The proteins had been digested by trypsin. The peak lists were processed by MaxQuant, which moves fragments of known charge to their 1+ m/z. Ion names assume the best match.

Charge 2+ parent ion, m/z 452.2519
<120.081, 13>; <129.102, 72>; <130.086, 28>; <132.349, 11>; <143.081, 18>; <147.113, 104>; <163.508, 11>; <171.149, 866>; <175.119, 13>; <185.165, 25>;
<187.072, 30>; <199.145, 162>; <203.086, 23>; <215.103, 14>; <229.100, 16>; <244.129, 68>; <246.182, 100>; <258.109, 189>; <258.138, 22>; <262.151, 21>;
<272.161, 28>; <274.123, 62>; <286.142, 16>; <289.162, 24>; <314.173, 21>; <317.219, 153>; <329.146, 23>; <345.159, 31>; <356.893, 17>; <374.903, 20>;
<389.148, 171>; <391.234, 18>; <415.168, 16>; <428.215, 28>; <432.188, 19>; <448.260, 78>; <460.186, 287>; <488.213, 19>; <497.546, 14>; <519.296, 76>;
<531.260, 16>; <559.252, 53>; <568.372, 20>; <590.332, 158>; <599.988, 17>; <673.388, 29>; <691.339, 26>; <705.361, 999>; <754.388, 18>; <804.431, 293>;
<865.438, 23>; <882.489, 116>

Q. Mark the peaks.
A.
147.113: y1
246.182: y2
317.219: y3
448.260: y4
519.296: y5
590.332: y6
705.361: y7
804.431: y8
199.145: b2
314.173: b3
129.102: y1-H2O
130.086: y1-NH3
171.149: a2
143.081: AA internal
187.072: DA internal
203.086: AM internal
215.103: VD internal
258.109: DAA internal
274.123: AAM internal
286.142: VDA internal
345.159: AAMA internal
389.148: DAAM internal

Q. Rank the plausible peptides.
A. VVDAAMAVK (confident)